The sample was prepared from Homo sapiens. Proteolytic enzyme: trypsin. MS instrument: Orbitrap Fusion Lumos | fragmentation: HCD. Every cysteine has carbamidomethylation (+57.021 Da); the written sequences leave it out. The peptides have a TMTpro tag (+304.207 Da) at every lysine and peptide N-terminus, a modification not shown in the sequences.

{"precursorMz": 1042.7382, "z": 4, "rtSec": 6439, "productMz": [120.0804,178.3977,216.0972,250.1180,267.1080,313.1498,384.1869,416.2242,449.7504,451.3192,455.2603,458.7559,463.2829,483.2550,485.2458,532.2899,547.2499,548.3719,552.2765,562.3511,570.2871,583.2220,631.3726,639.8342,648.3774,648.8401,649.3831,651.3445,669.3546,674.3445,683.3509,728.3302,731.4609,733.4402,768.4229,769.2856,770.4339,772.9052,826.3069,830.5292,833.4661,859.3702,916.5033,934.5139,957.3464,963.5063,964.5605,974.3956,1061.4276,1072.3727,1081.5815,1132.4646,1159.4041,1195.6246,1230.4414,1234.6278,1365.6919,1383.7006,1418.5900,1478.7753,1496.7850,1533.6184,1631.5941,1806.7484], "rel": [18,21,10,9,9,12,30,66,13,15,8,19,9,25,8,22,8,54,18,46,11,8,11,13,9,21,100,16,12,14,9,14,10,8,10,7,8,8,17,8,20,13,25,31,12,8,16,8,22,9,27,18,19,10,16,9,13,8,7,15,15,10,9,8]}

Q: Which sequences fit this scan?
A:
1) SAVSPSTFNTSIPTNAVSVVSSVDSAQASDMGGES(+79.97)PGSR (confidence 99%)

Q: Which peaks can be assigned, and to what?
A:
| m/z | ion |
|---|---|
| 416.2242 | y4 |
| 583.2220 | y5 |
| 769.2856 | y7 |
| 826.3069 | y8 |
| 957.3464 | y9 |
| 1072.3727 | y10 |
| 1159.4041 | y11 |
| 1230.4414 | y12 |
| 1631.5941 | y16 |
| 463.2829 | b2 |
| 562.3511 | b3 |
| 649.3831 | b4 |
| 833.4661 | b6 |
| 934.5139 | b7 |
| 1081.5815 | b8 |
| 1195.6246 | b9 |
| 1383.7006 | b11 |
| 1496.7850 | b12 |
| 485.2458 | y5-H3PO4 |
| 728.3302 | y8-H3PO4 |
| 859.3702 | y9-H3PO4 |
| 974.3956 | y10-H3PO4 |
| 1061.4276 | y11-H3PO4 |
| 1132.4646 | y12-H3PO4 |
| 1418.5900 | y15-H3PO4 |
| 1533.6184 | y16-H3PO4 |
| 1806.7484 | y19-H3PO4 |
| 631.3726 | b4-H2O |
| 916.5033 | b7-H2O |
| 1365.6919 | b11-H2O |
| 1478.7753 | b12-H2O |
| 216.0972 | internal NT |
| 313.1498 | internal PTN |
| 384.1869 | internal PTNA |
| 483.2550 | internal PTNAV |
| 547.2499 | internal PSTFN |
| 570.2871 | internal PTNAVS |
| 120.0804 | immonium F |